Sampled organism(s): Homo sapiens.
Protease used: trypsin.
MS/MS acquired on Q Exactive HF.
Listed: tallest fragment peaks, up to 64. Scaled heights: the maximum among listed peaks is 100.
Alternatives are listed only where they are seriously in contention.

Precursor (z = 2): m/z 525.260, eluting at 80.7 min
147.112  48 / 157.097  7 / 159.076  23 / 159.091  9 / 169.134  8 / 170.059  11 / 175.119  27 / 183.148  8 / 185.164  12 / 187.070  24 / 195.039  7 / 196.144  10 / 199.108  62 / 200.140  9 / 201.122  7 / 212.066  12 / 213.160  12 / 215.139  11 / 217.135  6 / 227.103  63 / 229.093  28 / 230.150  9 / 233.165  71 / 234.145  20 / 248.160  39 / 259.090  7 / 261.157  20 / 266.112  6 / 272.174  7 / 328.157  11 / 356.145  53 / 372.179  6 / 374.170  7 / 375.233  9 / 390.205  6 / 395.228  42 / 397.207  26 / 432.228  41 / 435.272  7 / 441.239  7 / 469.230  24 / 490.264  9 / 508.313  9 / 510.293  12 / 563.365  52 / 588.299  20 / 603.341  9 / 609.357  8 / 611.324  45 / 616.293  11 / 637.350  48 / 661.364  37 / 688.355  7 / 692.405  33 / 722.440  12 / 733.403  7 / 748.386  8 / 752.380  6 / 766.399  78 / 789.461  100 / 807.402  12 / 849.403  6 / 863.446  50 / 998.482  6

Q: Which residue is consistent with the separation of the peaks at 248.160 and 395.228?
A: The spacing of 147.068 matches phenylalanine (F), whose residue mass is 147.068.

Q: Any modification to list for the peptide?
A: No.

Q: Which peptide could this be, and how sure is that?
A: ADPEELFTK (firm)

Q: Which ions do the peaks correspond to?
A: y1 +K 147.112, y2 +T 248.160, y3 +F 395.228, y4 +L 508.313, y5 +E 637.350, y6 +E 766.399, y7 +P 863.446, y7^2 432.228, b2 +AD 187.070, y2-H2O 230.150, y6-H2O 748.386, b3-H2O 266.112, a2 159.076, internal PEE 356.145, internal ELF 390.205, internal PEEL 469.230, internal PEELF 616.293
Further peaks fit a co-eluting peptide: NNVLVLYSK [z=2] - b2 229.093, y2 234.145, y3 397.207, y4 510.293, y5 609.357, y6 722.440